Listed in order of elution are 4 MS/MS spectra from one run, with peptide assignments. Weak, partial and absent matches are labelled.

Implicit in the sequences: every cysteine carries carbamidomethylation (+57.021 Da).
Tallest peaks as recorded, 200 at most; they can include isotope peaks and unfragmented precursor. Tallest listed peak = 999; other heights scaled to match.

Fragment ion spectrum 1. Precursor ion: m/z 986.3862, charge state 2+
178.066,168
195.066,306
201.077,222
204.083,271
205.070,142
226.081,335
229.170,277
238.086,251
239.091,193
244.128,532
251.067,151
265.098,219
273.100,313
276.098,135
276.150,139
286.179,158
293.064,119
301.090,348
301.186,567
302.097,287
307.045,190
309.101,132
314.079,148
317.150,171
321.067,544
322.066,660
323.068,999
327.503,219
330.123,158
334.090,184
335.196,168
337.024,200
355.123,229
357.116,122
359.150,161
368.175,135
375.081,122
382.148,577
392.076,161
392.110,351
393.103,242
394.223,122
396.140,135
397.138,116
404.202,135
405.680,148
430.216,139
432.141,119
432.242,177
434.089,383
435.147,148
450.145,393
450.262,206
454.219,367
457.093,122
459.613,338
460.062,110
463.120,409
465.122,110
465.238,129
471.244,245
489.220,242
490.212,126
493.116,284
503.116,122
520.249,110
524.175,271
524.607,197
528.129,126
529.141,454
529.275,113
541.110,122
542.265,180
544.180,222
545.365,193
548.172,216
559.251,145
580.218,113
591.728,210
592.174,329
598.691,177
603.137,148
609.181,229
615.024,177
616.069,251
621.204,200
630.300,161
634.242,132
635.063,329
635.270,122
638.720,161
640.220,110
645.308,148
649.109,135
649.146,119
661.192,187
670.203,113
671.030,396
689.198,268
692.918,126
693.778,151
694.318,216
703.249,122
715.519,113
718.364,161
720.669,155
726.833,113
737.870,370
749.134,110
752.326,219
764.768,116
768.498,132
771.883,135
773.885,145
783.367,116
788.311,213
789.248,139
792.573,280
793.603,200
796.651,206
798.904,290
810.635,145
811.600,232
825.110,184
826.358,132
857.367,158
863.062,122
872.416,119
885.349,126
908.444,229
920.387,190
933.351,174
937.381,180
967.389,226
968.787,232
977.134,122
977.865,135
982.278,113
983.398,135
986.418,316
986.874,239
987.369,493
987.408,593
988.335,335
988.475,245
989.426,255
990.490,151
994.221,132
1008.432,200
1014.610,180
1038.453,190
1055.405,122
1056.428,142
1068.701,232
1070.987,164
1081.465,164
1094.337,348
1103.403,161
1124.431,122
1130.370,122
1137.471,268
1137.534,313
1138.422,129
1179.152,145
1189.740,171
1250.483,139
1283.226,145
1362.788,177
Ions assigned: y_3 +GPK (301.186); y_4 +E (430.216); y_6 +AE (630.300); y_8 +CF (937.381); y_9 +A (1008.432); y_10 +E (1137.471); y_15^2 (826.358); b_2 +CC (321.067); b_3 +A (392.110); b_5 +AE (592.174); y_8-NH3 (920.387); b_6-H2O (689.198); precursor-NH3^2 (977.865)
Candidates:
#1 CCAAEDKEACFAEEGPK (fairly confident)
Share of listed intensity explained: 10%
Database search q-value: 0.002
Precursor neutral mass: 1970.758 Da
Order not fixed by the main ion series: A4-E5, D6-K7, C10-F11, A12-E13, G15-K17

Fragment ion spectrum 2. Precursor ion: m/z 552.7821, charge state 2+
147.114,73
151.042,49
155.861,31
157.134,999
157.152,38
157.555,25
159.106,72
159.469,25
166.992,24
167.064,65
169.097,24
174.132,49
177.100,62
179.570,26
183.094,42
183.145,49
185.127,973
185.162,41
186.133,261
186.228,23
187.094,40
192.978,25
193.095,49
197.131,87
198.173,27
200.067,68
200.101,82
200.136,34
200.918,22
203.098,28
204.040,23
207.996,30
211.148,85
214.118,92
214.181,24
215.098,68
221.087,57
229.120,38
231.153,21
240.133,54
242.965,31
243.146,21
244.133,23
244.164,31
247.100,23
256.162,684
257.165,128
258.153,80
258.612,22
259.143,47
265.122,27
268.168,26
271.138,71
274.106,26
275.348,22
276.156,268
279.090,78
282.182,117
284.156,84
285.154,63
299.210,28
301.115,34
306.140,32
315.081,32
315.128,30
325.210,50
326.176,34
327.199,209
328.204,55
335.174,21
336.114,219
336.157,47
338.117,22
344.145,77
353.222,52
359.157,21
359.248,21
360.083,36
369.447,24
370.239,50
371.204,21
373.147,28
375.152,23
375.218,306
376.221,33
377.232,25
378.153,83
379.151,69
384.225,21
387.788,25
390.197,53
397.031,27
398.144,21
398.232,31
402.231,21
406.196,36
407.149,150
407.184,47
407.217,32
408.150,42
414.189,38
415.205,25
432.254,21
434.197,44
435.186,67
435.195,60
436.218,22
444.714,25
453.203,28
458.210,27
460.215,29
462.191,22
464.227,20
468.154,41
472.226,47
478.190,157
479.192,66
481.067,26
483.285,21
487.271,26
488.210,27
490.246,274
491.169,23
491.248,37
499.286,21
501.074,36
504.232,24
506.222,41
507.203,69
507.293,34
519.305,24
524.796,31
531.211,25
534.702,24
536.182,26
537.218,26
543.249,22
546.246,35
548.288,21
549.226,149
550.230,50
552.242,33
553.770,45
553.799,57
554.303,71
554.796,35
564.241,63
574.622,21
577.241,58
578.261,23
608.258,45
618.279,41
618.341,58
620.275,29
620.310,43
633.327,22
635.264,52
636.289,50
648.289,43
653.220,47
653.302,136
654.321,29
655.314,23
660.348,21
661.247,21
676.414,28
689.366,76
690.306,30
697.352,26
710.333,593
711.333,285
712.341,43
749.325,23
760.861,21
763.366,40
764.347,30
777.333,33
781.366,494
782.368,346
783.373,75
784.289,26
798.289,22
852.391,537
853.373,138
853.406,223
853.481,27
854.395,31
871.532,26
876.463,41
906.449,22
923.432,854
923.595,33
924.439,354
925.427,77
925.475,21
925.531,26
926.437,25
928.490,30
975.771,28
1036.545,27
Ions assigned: -
Candidates: no reliable match
Precursor neutral mass: 1103.550 Da

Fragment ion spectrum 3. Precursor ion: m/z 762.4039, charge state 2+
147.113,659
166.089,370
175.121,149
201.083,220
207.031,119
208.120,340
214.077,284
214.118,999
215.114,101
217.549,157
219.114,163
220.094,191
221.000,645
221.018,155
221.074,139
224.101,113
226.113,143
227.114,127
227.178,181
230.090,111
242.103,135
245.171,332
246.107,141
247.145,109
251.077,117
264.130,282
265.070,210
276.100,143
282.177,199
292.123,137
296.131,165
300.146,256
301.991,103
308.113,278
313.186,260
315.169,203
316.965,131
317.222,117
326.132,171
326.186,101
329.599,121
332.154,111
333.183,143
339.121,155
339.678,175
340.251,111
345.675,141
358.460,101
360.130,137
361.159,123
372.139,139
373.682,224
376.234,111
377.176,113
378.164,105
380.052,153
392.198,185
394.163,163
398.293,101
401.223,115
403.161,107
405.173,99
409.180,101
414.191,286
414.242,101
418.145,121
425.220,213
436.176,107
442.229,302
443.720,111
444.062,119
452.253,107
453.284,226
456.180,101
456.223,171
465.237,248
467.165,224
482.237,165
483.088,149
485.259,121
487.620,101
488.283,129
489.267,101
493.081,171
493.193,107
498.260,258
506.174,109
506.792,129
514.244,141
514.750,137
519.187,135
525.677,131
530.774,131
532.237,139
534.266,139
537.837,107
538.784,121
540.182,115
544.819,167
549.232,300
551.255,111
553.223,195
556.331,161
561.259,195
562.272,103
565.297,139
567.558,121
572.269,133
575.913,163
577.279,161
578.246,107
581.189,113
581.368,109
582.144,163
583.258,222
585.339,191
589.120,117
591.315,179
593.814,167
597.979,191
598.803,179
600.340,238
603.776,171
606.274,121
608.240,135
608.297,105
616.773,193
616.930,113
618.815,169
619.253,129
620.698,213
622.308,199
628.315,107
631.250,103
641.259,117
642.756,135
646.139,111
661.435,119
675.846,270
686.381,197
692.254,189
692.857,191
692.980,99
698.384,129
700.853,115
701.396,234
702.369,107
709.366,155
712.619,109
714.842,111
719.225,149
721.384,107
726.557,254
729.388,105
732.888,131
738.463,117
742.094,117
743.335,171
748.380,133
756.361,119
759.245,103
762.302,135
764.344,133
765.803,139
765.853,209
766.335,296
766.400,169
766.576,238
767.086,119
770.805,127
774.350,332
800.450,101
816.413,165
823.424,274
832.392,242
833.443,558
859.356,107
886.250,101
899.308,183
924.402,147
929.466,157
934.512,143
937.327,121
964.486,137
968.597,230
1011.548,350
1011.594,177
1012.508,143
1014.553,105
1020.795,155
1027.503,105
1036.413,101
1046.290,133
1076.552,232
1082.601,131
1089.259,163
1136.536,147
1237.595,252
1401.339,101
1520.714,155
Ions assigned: y_1 +K (147.113); y_6 (488.283); y_8 +NV (701.396); y_9 +V (800.450); y_11 +PN (1011.548); y_12 +A (1082.601); b_2 +VN (214.118); b_3 +V (313.186); b_4 +E (442.229); b_8 (823.424); b_11-NH3 (1076.552)
Candidates:
#1 VNVEAPNVNVGGLGGK (fairly confident)
Share of listed intensity explained: 11%
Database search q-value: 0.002
Precursor neutral mass: 1522.793 Da
Order not fixed by the main ion series: V1-N2, P6-N7, N9-V10, G11-G15

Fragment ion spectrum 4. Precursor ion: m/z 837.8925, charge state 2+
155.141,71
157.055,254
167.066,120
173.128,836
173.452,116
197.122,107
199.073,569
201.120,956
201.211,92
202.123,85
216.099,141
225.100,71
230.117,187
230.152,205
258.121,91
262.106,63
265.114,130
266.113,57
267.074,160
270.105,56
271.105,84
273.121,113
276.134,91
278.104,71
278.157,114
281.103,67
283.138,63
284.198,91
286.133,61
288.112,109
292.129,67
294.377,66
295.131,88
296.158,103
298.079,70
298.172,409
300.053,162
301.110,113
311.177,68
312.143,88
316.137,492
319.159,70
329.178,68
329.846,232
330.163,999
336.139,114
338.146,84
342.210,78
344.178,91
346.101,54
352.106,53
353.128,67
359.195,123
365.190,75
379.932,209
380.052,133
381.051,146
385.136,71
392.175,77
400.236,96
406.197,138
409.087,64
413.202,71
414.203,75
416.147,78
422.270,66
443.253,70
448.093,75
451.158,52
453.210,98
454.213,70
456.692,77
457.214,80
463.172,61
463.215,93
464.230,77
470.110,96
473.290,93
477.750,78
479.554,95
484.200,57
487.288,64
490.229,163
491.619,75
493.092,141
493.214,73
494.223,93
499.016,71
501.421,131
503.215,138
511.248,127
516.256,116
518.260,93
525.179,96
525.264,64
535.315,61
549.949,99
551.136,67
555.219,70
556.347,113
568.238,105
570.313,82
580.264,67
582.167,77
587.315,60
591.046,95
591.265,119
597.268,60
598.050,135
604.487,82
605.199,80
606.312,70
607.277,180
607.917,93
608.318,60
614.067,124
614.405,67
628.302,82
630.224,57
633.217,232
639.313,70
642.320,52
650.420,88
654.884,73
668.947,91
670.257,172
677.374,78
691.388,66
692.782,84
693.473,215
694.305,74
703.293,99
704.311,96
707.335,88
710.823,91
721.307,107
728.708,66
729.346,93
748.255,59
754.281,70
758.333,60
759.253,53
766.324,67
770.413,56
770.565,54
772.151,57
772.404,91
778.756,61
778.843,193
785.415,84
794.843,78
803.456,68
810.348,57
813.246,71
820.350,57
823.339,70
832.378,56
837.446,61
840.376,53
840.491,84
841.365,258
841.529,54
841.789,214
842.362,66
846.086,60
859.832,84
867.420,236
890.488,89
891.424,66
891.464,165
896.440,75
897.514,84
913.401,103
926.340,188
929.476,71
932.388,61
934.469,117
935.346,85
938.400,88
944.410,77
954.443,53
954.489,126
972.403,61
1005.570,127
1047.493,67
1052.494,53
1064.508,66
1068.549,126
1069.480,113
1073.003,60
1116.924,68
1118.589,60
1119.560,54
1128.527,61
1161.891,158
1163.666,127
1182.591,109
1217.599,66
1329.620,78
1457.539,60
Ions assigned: y_5 (607.277); y_7 +SF (841.365); y_8 +L (954.489); y_9 +D (1069.480); b_2 +SL (201.120); b_3 +E (330.163); b_4 +Y (493.214); b_5 +L (606.312); b_10 (1182.591); y_12-NH3^2 (729.346); a_2 (173.128); internal-YLD (392.175); internal-DLSF (463.215); b_2 iso1 (202.123); y_7 iso1 (842.362)
Candidates:
#1 SLEYLDLSFNQM[Oxidation]AK (fairly confident)
Share of listed intensity explained: 18%
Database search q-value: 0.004
Precursor neutral mass: 1673.770 Da
Order not fixed by the main ion series: S1-L2, S8-F9, Q11-K14

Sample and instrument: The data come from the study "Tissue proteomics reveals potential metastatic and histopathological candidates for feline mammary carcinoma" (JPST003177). Proteolysis was carried out with trypsin.